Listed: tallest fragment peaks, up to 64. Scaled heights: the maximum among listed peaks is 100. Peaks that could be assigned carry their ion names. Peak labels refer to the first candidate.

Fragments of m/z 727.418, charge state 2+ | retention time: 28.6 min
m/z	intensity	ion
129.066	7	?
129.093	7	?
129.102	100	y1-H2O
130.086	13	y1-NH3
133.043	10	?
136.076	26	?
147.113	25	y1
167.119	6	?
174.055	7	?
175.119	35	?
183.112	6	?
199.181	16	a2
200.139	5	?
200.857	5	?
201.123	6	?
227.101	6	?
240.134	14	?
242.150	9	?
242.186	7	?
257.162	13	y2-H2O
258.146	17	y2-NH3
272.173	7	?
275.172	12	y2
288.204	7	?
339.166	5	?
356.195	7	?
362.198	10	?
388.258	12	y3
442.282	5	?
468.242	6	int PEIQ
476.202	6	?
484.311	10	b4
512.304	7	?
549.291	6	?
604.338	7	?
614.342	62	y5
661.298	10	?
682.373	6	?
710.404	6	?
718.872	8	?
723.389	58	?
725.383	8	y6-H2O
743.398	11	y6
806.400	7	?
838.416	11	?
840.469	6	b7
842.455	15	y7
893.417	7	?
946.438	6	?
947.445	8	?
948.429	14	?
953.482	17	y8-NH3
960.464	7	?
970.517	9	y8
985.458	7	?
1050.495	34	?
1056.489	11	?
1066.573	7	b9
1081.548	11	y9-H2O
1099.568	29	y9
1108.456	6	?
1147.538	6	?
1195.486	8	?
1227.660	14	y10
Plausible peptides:
1. ILKEQVEPEIQK (99%)
Modifications: none
Monoisotopic mass: 1452.8188 Da
Bonds covered: 9 of 11
Order not fixed by the main ion series: P8-E9

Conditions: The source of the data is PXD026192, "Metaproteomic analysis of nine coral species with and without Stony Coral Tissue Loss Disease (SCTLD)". The sample: organism: Meandrina meandrites; material: coral nubbin (tissue with skeleton). Digestion of the proteins employed trypsin. The peptides were measured on Orbitrap Fusion Lumos.